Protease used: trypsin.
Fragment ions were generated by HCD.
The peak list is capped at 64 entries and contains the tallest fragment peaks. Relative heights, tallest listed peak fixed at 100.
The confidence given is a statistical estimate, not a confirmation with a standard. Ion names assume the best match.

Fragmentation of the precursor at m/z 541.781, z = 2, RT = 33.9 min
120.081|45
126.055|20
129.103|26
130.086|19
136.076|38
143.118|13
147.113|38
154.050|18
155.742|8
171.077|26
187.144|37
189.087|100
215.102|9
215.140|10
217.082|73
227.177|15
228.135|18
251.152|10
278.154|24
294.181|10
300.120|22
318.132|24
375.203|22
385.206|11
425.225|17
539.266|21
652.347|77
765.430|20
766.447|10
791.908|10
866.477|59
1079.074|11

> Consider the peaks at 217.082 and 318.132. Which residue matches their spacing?
Taking the difference yields 101.050, in agreement with threonine (T), residue mass 101.048.

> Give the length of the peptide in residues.
Its length is 9 residues.

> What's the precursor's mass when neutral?
1081.547 Da, calculated as (m/z − 1.00728) × 2.

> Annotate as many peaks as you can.
147.113: y1; 278.154: y2; 425.225: y3; 539.266: y4; 652.347: y5; 765.430: y6; 866.477: y7; 217.082: b2; 318.132: b3; 129.103: y1-H2O; 130.086: y1-NH3; 300.120: b3-H2O; 189.087: a2; 187.144: int TI-CO; 215.140: int TI; 227.177: int IL; 228.135: int LN; 375.203: int LNF; 120.081: imm. F

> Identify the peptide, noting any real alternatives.
SETILNFMK 99%

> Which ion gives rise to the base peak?
At m/z 189.087: a2, corresponding to the first 2 residues (SE), charge 1+, minus CO.

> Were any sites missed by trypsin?
The peptide contains none.

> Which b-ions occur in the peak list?
b2 and b3.

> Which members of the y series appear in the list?
y1, y2, y3, y4, y5, y6 and y7.